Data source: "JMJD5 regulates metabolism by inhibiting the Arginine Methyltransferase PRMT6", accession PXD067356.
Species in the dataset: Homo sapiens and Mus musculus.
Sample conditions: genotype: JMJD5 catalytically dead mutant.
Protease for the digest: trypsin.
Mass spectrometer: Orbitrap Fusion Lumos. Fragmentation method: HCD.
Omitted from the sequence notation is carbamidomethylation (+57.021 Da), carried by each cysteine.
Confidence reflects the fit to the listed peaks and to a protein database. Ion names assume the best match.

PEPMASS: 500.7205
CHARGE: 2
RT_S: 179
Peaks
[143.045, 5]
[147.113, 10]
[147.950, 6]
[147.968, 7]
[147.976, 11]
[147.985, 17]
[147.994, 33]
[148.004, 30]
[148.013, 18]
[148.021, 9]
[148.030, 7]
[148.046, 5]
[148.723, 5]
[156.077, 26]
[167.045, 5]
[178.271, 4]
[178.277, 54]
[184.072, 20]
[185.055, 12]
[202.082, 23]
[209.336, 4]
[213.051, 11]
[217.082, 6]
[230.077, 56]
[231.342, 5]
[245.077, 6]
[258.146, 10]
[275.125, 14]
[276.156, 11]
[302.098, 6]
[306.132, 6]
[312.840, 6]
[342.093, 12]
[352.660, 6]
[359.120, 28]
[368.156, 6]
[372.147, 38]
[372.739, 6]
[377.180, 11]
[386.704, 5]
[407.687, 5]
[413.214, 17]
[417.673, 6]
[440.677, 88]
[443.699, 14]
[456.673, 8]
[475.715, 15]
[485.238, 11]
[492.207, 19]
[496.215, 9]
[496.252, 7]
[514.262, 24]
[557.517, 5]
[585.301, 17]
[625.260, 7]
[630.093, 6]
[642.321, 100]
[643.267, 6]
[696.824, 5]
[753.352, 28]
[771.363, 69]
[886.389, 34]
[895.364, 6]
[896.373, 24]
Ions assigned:
642.321 → y6
771.363 → y7
230.077 → b2
886.389 → y8
753.352 → y7-18
359.120 → b3
514.262 → y4
202.082 → a2
492.207 → parent-17^2+
413.214 → y3
585.301 → y5
443.699 → y8^2+
342.093 → b3-17
213.051 → b2-17
377.180 → y7-18^2+
276.156 → y2
258.146 → y2-18
147.113 → y1
496.252 → y4-18
368.156 → internal-THE
302.098 → internal-DEG
245.077 → internal-DE
217.082 → internal-DE-28
Candidate peptides:
* NDEGATHEK (confident, 99%)
Calculated monoisotopic mass: 999.4258 Da; Precursor mass error: +0.7 ppm; Backbone bonds with an ion: 8 of 8; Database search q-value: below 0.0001; Species: Homo sapiens; Order not shown by the fragments: none